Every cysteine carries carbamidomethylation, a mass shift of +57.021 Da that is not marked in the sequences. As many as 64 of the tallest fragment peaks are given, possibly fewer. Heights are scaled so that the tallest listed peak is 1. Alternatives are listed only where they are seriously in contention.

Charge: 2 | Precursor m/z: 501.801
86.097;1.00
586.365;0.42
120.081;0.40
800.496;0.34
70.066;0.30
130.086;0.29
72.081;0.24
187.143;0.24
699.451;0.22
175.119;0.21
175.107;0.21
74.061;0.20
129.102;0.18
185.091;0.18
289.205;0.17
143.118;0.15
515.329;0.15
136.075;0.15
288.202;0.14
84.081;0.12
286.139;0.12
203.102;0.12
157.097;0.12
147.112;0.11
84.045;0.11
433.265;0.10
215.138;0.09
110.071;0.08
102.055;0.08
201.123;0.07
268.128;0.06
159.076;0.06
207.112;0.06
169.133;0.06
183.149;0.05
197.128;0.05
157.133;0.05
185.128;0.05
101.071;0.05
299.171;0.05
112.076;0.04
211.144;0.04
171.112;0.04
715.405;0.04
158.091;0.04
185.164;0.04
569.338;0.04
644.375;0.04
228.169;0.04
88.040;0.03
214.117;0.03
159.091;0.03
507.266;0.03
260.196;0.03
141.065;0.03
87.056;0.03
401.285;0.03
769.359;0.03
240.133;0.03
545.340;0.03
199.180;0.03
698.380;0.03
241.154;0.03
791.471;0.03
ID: TTTLANLIR (prob. 99%)
Molecular formula: C43H79N13O14; Share of listed intensity explained: 52%; Backbone bonds with an ion: 7 of 8; From protein: Uncharacterized protein (PTTT1_LOCUS4792, A0A8J9RZY5); Protein positions: 21-29; Measured neutral mass: 1001.587 Da; Stretches of unproven order: none
Annotated peaks: {"a1+": 74.06, "imm L/I": 86.10, "imm N": 87.06, "int(LA-CO)": 157.13, "y1-NH3+": 158.09, "a2+": 175.11, "y1+": 175.12, "b2-H2O+": 185.09, "int(LA)": 185.13, "int(TL-CO)": 187.14, "int(TL-H2O)": 197.13, "b2+": 203.10, "int(TL)": 215.14, "b3-H2O+": 286.14, "y2+": 288.20, "int(LAN)": 299.17, "y3+": 401.29, "y4+": 515.33, "y5-NH3+": 569.34, "y5+": 586.37, "y6+": 699.45, "y7+": 800.50}

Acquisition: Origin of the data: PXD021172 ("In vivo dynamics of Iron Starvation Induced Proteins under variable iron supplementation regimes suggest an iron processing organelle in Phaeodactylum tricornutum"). The sample comes from Phaeodactylum tricornutum. The sample: material: cells. Digestion of the proteins employed trypsin. Measurements were performed with Q Exactive Plus as the instrument.